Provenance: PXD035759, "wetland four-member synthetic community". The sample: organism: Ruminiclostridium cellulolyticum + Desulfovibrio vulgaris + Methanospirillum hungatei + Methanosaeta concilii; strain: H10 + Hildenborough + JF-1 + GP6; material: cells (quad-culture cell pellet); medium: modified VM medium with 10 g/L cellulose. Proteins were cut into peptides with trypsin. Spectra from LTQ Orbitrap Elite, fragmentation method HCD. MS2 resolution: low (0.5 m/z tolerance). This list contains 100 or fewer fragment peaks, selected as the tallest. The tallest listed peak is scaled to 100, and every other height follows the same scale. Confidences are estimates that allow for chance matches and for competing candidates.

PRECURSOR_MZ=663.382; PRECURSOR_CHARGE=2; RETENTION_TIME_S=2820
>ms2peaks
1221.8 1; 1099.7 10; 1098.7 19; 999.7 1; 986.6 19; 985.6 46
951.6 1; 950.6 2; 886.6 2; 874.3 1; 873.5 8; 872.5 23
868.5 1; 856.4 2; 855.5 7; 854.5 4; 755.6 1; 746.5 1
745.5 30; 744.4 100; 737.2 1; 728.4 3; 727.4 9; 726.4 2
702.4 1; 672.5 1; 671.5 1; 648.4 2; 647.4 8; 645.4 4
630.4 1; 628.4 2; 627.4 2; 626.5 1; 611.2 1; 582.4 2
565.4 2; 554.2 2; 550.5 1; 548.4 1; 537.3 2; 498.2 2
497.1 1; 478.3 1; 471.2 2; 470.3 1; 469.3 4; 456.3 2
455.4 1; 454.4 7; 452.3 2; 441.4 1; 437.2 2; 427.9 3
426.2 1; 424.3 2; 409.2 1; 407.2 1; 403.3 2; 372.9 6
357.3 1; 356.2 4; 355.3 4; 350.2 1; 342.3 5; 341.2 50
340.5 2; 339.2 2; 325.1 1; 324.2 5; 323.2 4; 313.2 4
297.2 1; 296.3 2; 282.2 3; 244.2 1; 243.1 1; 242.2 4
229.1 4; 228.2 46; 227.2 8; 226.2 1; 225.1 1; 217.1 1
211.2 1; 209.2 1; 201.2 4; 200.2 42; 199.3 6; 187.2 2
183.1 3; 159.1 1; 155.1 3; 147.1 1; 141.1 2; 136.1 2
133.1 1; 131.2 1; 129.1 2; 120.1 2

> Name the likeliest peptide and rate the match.
NLILQPPFREV
Confidence: 0.99

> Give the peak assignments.
a2 (200.2), b2 (228.2), a3 (313.2), b3-H2O (323.2), b3 (341.2), y6^2 (372.9), y7-H2O^2 (427.9), b4 (454.4), b4 iso1 (455.4), b5 (582.4), y5 (647.4), y5 iso1 (648.4), y6-H2O (726.4), y6-NH3 (727.4), y6-NH3 iso1 (728.4), y6 (744.4), y6 iso1 (745.5), y7-H2O (854.5), y7-NH3 (855.5), y7-NH3 iso1 (856.4), y7 (872.5), y7 iso1 (873.5), y8 (985.6), y8 iso1 (986.6), y9 (1098.7), y9 iso1 (1099.7)

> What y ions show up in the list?
y5, y6, y7, y8 and y9.